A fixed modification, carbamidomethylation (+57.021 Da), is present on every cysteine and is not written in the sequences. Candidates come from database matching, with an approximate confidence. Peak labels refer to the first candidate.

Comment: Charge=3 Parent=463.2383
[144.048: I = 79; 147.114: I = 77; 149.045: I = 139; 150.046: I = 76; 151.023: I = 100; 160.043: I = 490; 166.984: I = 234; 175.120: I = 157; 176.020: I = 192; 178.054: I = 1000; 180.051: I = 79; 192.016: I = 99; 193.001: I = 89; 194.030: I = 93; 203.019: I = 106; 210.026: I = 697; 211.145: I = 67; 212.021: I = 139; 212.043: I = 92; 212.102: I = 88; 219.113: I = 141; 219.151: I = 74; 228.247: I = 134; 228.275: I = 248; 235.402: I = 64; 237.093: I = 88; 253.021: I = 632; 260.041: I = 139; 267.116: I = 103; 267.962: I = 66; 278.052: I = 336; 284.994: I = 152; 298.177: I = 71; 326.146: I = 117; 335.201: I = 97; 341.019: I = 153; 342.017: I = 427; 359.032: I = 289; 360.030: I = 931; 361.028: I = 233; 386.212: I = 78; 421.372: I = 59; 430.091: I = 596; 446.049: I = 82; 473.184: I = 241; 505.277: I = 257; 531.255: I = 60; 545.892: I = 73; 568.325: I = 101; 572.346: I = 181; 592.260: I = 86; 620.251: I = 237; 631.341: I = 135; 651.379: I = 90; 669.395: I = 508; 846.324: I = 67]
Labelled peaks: 147.114 (y1), 572.346 (y5), 669.395 (y6), 335.201 (y6(2+)), 326.146 (b3), 473.184 (b4), 237.093 (b4(2+)), 620.251 (b5), 651.379 (y6-H2O), 592.260 (a5)
Top hit: HSTM[+15.9949]FVPPLSQK
How sure: 90%
Other possibilities: none found
Calculated monoisotopic mass: 1386.6966 Da; Intensity explained: 15%; Protein match: Spermine oxidase (DBV15_09701, A0A4S2L5M0); Protein positions: 320-331; Precursor neutral mass: 1386.693 Da; Order taken from the database: H1-T3, P8-Q11

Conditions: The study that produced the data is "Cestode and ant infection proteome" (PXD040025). Biological source: Temnothorax nylanderi. Proteins were subjected to digestion with trypsin. The peptide ions were fragmented by HCD; the mass spectrometer was Q Exactive HF.